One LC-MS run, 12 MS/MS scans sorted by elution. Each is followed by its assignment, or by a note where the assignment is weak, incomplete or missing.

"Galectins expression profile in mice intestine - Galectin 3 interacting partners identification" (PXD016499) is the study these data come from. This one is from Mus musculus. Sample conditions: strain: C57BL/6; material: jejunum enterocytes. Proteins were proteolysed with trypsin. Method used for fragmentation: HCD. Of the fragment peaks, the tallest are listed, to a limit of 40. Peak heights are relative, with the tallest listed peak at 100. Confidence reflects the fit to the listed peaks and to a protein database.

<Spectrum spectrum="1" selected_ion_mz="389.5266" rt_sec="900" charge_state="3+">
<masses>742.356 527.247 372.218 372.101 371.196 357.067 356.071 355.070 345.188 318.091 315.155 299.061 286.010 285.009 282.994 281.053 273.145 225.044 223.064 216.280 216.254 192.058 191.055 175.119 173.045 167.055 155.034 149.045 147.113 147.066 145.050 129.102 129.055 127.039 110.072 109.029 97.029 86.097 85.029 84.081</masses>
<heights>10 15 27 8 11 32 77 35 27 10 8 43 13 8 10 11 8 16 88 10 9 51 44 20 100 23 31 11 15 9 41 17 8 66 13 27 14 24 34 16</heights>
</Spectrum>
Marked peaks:
86.10	immonium L/I
110.07	immonium H
175.12	y1
527.25	y9++
742.36	y6
ID: ISSHSQQHSR
Conf.: fairly high

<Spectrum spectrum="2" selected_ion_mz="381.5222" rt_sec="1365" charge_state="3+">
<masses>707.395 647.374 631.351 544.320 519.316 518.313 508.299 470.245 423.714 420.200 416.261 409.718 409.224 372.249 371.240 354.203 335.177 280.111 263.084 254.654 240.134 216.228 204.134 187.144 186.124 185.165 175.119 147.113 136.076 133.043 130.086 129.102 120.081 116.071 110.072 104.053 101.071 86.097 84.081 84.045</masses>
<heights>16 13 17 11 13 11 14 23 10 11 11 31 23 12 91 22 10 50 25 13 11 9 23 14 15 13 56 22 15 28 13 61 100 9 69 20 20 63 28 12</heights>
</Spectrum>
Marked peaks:
84.05	immonium Q-NH3
101.07	immonium Q
110.07	immonium H
120.08	immonium F
133.04	a1
175.12	y1
186.12	y3++
254.65	y4++
280.11	a2
354.20	y7++
371.24	y3
409.72	y8-NH3++
508.30	y4
707.40	y7
ID: C[Carbamidomethyl]FQGAAHPVR
Conf.: fairly high

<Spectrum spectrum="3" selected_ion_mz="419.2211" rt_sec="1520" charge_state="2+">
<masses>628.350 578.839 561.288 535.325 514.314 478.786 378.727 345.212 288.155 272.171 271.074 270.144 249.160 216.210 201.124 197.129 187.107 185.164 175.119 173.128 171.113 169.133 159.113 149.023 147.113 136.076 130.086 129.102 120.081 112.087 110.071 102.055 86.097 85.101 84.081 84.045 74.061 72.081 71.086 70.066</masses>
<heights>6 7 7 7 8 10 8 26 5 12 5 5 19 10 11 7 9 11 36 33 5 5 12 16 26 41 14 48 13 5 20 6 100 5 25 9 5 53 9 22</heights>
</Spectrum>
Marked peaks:
70.07	immonium P
74.06	immonium T
84.08	immonium K-NH3
86.10	immonium L/I
129.10	y1-H2O
130.09	y1-NH3
136.08	immonium Y
147.11	y1
249.16	a2
345.21	y3
561.29	y5
ID: IYTDPTK
Conf.: fairly high

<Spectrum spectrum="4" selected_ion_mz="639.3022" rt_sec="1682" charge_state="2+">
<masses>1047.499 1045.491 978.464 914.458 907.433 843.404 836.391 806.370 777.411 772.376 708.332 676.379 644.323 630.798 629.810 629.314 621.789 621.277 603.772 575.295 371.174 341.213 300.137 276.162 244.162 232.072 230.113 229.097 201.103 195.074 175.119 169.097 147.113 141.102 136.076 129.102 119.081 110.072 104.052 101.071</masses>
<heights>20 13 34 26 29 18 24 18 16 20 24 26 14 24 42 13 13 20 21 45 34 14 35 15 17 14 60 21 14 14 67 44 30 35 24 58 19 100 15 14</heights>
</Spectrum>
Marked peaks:
101.07	immonium Q
104.05	immonium M
141.10	a2
169.10	b2
175.12	y1
276.16	y2
300.14	b3
371.17	b4
708.33	y6
836.39	y7
907.43	y8
978.46	y9
ID: APMAAQGM[Oxidation]VETR
Conf.: high

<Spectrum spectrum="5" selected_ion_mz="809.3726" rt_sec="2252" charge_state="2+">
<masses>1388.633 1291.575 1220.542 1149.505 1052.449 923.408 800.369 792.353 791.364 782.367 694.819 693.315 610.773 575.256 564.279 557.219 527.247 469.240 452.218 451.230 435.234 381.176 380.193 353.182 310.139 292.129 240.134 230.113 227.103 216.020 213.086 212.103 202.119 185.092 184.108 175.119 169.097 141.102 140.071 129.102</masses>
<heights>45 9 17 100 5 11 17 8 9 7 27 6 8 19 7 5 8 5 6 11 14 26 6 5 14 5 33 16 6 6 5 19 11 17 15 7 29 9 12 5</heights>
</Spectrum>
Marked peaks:
141.10	int(PA-CO)
169.10	int(PA)
175.12	y1
202.12	a2
212.10	b2-H2O
213.09	b2-NH3
227.10	int(PE)
230.11	b2
240.13	int(PAA)
310.14	b3-NH3
380.19	b4-H2O
381.18	b4-NH3
435.23	y3
451.23	b5-H2O
452.22	b5-NH3
469.24	b5
564.28	y4
575.26	y9++
610.77	y10++
693.32	y5
694.82	y12++
800.37	precursor-H2O++
923.41	y7
1052.45	y8
1149.51	y9
1220.54	y10
1291.58	y11
1388.63	y12
ID: QTPAAPETEEEPYR
Conf.: high

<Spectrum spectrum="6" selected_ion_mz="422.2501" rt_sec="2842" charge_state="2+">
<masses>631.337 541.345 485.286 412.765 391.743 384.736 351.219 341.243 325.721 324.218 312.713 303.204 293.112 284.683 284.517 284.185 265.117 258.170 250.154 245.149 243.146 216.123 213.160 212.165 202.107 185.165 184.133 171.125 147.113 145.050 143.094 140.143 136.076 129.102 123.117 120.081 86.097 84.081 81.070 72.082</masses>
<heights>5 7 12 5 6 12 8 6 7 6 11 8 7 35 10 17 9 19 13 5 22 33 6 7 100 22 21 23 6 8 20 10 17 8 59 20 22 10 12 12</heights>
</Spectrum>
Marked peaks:
72.08	immonium V
86.10	immonium L/I
185.17	a2
213.16	b2
631.34	y5
ID: VLVDELR
Conf.: low

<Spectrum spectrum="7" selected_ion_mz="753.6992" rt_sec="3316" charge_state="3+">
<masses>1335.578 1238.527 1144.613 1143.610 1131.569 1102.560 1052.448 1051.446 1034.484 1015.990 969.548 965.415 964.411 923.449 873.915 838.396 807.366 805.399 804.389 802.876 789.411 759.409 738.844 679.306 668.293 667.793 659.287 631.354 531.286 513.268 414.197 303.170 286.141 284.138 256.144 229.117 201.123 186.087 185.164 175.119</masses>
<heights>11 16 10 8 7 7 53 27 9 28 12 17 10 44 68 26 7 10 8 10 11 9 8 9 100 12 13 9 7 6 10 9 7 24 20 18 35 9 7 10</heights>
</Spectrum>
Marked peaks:
175.12	y1
186.09	int(GQ)
201.12	a2
229.12	b2
286.14	b3
414.20	b4
513.27	b5
738.84	y13++
802.88	y14++
805.40	y7
838.40	y15++
873.92	y16++
923.45	y17++
1015.99	y19++
1034.48	b20-NH3++
ID: DLGQVAAQEAEREGATEETVR
Conf.: fairly high
Probable second peptide in the scan: LKETIDNNSVSSPLQSLQQR, 3+, precursor 753.06. Ions: y5 631.35, y6 759.41, y8 969.55, y10 1143.61

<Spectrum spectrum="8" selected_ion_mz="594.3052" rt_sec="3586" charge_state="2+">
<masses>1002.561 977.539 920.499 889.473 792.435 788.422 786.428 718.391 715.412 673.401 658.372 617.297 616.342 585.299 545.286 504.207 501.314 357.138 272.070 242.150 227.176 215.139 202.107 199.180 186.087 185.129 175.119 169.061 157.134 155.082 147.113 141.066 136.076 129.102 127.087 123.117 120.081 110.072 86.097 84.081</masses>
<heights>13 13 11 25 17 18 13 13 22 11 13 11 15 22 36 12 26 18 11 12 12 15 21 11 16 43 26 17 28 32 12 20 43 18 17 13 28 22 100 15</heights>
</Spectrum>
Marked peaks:
86.10	immonium L/I
175.12	y1
272.07	b2-NH3
545.29	y4
585.30	precursor-H2O++
658.37	y5
786.43	y6
ID: QC[Carbamidomethyl]LQLPC[Carbamidomethyl]LR
Conf.: high
Probable second peptide in the scan: ANPGSDFIYVVDTRPK, 3+, precursor 593.64. Ions: y1 147.11, b2 186.09, y4 501.31, y5 616.34, y6 715.41, y8 977.54

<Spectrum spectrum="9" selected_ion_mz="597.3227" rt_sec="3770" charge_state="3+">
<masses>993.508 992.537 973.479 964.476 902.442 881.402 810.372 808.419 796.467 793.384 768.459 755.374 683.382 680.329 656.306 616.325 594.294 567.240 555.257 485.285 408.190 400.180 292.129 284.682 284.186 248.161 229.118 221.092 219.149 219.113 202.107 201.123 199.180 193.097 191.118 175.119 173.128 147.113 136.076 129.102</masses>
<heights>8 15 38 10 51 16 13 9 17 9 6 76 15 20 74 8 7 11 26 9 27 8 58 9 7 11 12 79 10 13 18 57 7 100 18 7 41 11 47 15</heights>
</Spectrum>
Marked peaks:
175.12	y1
594.29	y5
683.38	b6
796.47	b7
808.42	b15++
810.37	y7
881.40	y8
ID: QRVGLELIASENFASR
Conf.: fairly high

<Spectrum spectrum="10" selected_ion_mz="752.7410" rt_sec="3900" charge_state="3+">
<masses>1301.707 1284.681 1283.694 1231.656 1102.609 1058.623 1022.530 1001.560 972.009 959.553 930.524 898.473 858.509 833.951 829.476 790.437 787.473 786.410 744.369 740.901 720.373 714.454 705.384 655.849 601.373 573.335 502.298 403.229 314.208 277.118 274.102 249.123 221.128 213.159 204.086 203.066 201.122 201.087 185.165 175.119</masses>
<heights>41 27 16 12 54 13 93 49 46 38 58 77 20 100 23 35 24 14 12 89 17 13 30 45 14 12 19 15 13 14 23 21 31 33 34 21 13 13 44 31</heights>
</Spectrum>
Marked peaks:
175.12	y1
185.17	a2
201.09	int(AE)
201.12	int(VT)
213.16	b2
221.13	int(TF-CO)
249.12	int(TF)
277.12	int(FE)
314.21	b3
655.85	y11++
705.38	y12++
740.90	y13++
790.44	y14++
833.95	y15++
898.47	y16++
972.01	y17++
1022.53	y18++
ID: LVTFESVAVPLQQGAEQQRR
Conf.: fairly high
Probable second peptide in the scan: SDAETATDLVVLDR, 2+, precursor 752.88. Ions: b2 203.07, b3 274.10, y3 403.23, y4 502.30, y6 714.45, y7 829.48, y8 930.52, y9 1001.56, y10 1102.61, y11 1231.66

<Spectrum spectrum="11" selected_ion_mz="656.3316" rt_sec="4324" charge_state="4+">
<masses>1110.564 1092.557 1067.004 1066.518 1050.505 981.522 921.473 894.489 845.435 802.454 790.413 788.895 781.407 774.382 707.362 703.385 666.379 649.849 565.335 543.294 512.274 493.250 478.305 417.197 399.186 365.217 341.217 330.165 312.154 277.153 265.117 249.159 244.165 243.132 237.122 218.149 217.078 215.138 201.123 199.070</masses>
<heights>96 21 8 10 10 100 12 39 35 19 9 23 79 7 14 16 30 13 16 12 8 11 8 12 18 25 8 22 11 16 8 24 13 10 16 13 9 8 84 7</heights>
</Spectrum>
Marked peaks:
237.12	a2
265.12	b2
565.34	y4
781.41	y13-H2O++
790.41	y13++
981.52	y8
1066.52	y17++
ID: TYIITC[Carbamidomethyl]QYDVLRDDGLMYVKR
Conf.: fairly high
Probable second peptide in the scan: SLESLDTSLFAK, 2+, precursor 655.85. Ions: b2 201.12, y2 218.15, b3 330.17, y3 365.22, b4 417.20, y6 666.38, y8 894.49, y10 1110.56

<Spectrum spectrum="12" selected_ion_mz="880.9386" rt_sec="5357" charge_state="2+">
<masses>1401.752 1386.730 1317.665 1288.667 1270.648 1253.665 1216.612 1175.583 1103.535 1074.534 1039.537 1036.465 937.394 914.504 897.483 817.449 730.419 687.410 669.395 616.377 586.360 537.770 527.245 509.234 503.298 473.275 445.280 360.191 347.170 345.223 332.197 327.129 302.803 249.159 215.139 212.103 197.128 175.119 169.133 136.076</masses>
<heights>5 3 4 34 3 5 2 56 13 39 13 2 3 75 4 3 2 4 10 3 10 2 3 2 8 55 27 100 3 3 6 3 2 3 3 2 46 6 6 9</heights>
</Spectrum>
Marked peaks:
136.08	immonium Y
175.12	y1
327.13	b4-H2O
527.25	b6-H2O
1039.54	y8-CH4SO
1103.54	y8
1216.61	y9
1253.67	y10-CH4SO
1317.67	y10
ID: EGASVTLPYQVFFM[Oxidation]R
Conf.: fairly high